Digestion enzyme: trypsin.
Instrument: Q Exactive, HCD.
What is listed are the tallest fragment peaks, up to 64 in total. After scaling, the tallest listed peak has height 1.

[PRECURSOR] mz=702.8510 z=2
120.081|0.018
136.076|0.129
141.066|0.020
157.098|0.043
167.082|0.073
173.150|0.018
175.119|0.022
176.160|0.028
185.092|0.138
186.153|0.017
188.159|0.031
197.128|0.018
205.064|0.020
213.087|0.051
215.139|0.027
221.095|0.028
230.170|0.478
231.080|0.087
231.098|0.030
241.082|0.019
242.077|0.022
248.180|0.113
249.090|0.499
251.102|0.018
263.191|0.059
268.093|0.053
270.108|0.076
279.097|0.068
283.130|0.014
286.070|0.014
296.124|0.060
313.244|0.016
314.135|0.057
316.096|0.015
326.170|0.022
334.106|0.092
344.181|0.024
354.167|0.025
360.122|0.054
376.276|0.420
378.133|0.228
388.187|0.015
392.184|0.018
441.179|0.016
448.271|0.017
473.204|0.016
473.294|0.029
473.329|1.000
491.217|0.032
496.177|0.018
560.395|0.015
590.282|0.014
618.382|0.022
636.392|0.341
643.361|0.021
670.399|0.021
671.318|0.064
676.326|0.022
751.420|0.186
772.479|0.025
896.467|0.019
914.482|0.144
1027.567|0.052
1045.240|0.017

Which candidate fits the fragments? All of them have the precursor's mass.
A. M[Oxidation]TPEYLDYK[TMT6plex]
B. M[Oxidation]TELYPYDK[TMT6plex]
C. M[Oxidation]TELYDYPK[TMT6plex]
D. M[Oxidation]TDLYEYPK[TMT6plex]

Which one? C, M[Oxidation]TELYDYPK[TMT6plex].

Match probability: 99%
Marked peaks: y1 = 376.276, y2 = 473.329, y3 = 636.392, y4 = 751.420, y5 = 914.482, y6 = 1027.567, b2 = 249.090, b3 = 378.133, b4 = 491.217, y3-H2O = 618.382, y5-H2O = 896.467, b2-CH4SO = 185.092, b2-H2O = 231.080, b3-CH4SO = 314.135, b3-H2O = 360.122, b4-H2O = 473.204, b5-CH4SO = 590.282, a2 = 221.095, internal-TE-H2O = 213.087, internal-TE = 231.098, internal-YD-CO = 251.102, internal-YD = 279.097, internal-TEL-H2O = 326.170, internal-TEL = 344.181, internal-LYD = 392.184, imm. Y = 136.076, cleaved tag = 230.170